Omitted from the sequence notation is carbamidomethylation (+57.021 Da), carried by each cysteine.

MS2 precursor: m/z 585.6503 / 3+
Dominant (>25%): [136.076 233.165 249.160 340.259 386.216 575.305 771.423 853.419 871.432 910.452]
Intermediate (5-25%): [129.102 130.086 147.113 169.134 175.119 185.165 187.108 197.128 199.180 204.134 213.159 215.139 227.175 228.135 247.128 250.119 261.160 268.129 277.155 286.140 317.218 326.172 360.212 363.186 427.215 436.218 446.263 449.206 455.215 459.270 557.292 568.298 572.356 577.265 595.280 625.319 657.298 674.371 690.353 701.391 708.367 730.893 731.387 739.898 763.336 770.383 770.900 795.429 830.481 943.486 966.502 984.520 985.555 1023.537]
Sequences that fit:
* YIQDHLTIPVEELGK (confidence 99%)
Molecular formula: C80H127N19O25
Error: +2.3 ppm
Matched intensity: 63%
Bonds covered: 11 of 14
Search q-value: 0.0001
Source protein: T-complex protein 1 subunit alpha (PSYICH_LOCUS13950, A0A9P0D6S4)
Protein's organism: Psylliodes chrysocephalus
Measured neutral mass: 1753.929 Da
Residues the ladder does not order: Y1-I2, Q3-H5
Annotated peaks: 771.423 is y7, 136.076 is Y immonium, 386.216 is y7++, 249.160 is a2, 871.432 is b7, 853.419 is b7-H2O, 575.305 is y5, 129.102 is y1-H2O, 169.134 is internal PV-CO, 674.371 is y6, 455.215 is internal PVEE, 147.113 is y1, 215.139 is internal LT, 130.086 is y1-NH3, 625.319 is internal PVEELG, 197.128 is internal PV, 317.218 is y3, 277.155 is b2, 204.134 is y2, 731.387 is y13-NH3++, 770.383 is b6, 568.298 is internal PVEEL, 427.215 is b7-H2O++, 966.502 is b8-H2O, 446.263 is y4, 730.893 is y13-H2O++, 657.298 is b5, 985.555 is y9, 326.172 is internal PVE, 187.108 is y2-NH3, 984.520 is b8, 557.292 is y5-H2O, 739.898 is y13++, 436.218 is b7++

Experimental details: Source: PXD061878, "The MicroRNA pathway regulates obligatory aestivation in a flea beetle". The sample originates from Psylliodes chrysocephalus. Conditions of this sample: material: whole body, adult females (pool of 4). The protein sample was treated with trypsin for digestion. Fragmentation: HCD; instrument: Q Exactive.